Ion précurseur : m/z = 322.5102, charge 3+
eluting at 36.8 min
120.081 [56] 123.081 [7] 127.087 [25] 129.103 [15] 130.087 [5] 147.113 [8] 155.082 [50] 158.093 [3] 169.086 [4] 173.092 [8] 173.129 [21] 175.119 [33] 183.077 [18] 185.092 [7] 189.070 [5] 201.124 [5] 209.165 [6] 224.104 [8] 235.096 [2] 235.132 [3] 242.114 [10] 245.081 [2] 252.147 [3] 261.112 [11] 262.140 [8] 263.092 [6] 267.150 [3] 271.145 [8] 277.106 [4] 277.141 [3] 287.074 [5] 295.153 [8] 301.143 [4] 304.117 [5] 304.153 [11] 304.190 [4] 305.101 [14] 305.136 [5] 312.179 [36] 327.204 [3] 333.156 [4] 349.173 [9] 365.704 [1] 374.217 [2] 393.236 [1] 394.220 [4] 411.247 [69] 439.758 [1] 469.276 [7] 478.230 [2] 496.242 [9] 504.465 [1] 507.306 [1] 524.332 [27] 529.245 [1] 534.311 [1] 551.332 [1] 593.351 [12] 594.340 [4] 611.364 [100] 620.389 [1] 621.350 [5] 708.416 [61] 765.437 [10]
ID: EAGPSIVHR
Posterior probability: 0.99
Close rivals: none
PTMs: none; Formula: C41H68N14O13; Precursor error: -0.3 ppm; Explained intensity: 67%; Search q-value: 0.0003; Residues the ladder does not order: E1-A2
Peaks accounted for:
175.119 → y1+
312.179 → y2+
411.247 → y3+
524.332 → y4+
611.364 → y5+
708.416 → y6+
765.437 → y7+
158.093 → y1-NH3+
295.153 → y2-NH3+
393.236 → y3-H2O+
394.220 → y3-NH3+
507.306 → y4-NH3+
593.351 → y5-H2O+
594.340 → y5-NH3+
374.217 → y7-H2O++
183.077 → b2-H2O+
173.092 → a2+
127.087 → internal-GP-CO
155.082 → internal-GP
173.129 → internal-SI-CO
185.092 → internal-PS
201.124 → internal-SI
224.104 → internal-GPS-H2O
242.114 → internal-GPS

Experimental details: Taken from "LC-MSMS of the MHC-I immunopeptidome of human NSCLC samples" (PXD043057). The analysed material came from Homo sapiens. Sample conditions: material: lung tumor tissue; clinical group: non-small cell lung carcinoma; extract: MHC class I immunoprecipitation (W6/32), eluted peptides. Sample preparation did not include digestion with a protease. The spectra were recorded on orbitrap.